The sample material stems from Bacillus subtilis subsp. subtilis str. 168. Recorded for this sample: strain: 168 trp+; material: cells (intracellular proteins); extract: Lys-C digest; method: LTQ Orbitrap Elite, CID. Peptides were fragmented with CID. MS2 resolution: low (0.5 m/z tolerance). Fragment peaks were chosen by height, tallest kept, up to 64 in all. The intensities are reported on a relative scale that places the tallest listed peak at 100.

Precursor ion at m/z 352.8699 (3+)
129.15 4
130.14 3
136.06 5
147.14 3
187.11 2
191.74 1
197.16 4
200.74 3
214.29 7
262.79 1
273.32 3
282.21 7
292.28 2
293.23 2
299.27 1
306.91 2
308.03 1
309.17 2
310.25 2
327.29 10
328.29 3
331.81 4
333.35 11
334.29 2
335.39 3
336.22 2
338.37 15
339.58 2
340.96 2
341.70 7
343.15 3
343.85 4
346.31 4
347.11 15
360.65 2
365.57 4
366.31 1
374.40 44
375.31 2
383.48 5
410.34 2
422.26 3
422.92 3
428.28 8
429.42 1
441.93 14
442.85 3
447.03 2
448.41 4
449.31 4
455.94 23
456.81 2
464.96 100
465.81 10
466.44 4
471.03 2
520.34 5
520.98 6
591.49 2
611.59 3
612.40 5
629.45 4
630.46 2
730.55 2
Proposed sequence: GRITYRYK, probability 0.99
Formula: C48H77N15O12; Calculated mass: 1055.5876 Da; Matched intensity: 35%; Bond coverage: 6 of 7; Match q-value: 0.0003; Organism: Bacillus subtilis; Measured neutral mass: 1055.588 Da
Fragment annotation: 129.15 y1-18; 136.06 imm(Y); 147.14 y1; 197.16 b2-17; 214.29 b2; 327.29 b3; 347.11 prec-18^3; 374.40 b6^2; 410.34 b4-18; 422.26 y6^2; 428.28 b4; 429.42 b4 M+1; 449.31 y3-17; 455.94 b7^2; 466.44 y3; 591.49 b5; 629.45 y4; 630.46 y4 M+1